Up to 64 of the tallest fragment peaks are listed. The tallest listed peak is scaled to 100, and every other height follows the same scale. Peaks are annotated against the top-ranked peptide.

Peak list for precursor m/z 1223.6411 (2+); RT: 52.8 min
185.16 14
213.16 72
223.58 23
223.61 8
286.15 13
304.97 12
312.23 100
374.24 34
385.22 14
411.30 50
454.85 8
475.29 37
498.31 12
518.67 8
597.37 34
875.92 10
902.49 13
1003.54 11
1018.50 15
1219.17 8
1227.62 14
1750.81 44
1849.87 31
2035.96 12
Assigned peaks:
* 312.23 = b3
* 213.16 = b2
* 411.30 = b4
* 1750.81 = y17
* 475.29 = y5
* 374.24 = y4
* 597.37 = b5
* 1849.87 = y18
* 1018.50 = y19²⁺
* 385.22 = int VVW
* 1227.62 = y12
* 185.16 = a2
* 286.15 = int VW
* 902.49 = y9
* 2035.96 = y19
* 1003.54 = y10
* 875.92 = y17²⁺
Peptide candidates:
1. IVVVWVGTNNHSHTAEQVTGGIK (0.90)
Monoisotopic mass: 2445.2765 Da; Bond coverage: 10 of 22; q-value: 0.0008; Neutral mass: 2445.268 Da

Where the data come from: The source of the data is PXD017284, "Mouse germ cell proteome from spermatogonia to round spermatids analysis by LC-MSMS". The specimen is from Mus musculus. Recorded for this sample: material: male germ cells; fraction: fraction 5. Enzymatic digestion was performed using trypsin. The measurements used Q Exactive HF as the mass spectrometer and HCD for fragmentation.